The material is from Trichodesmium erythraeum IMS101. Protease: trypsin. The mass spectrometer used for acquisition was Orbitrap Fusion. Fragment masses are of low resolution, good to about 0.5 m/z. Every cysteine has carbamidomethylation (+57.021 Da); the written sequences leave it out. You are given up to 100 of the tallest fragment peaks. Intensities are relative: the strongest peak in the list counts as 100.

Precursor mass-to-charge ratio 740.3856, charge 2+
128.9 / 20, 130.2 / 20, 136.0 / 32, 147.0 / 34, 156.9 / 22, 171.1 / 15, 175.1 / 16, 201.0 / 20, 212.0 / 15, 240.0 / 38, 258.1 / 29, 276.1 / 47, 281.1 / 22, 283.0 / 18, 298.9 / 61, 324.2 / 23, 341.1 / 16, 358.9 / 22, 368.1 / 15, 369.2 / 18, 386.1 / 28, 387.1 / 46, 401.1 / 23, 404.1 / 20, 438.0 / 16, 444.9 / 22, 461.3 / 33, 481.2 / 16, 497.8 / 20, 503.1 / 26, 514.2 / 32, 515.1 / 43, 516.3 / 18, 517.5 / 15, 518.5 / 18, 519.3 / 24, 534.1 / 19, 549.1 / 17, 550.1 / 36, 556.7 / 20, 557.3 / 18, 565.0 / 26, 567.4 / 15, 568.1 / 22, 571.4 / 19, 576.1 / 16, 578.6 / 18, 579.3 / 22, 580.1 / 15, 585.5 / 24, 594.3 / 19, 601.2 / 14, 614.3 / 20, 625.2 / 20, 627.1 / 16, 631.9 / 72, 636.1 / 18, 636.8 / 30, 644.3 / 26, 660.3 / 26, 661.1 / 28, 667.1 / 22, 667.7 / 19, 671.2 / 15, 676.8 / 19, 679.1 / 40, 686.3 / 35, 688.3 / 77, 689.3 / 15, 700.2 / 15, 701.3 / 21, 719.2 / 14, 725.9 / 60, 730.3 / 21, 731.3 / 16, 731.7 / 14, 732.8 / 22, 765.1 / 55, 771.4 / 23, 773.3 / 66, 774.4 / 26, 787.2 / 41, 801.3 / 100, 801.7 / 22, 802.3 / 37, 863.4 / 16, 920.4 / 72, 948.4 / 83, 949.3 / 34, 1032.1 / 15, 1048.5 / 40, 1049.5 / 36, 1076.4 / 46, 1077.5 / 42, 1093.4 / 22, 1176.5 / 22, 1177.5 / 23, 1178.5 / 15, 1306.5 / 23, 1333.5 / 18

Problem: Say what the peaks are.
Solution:
| m/z | ion |
|---|---|
| 801.3 | b7 |
| 948.4 | b8 |
| 688.3 | b6 |
| 276.1 | y2 |
| 1076.4 | b9 |
| 949.3 | b8 M+1 |
| 147.0 | y1 |
| 258.1 | y2-H2O |
| 386.1 | y3-H2O |
| 660.3 | a6 |
| 1176.5 | a10 |
| 404.1 | y3 |
| 863.4 | y7 |
| 368.1 | b3-NH3 |
| 689.3 | b6 M+1 |

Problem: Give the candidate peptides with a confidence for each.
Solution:
  LRDMTALFQQEK - 99%

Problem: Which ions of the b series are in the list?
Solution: b6, b7, b8 and b9.

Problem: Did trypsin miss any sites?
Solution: The missed-cleavage count is 1, with no cut after R2.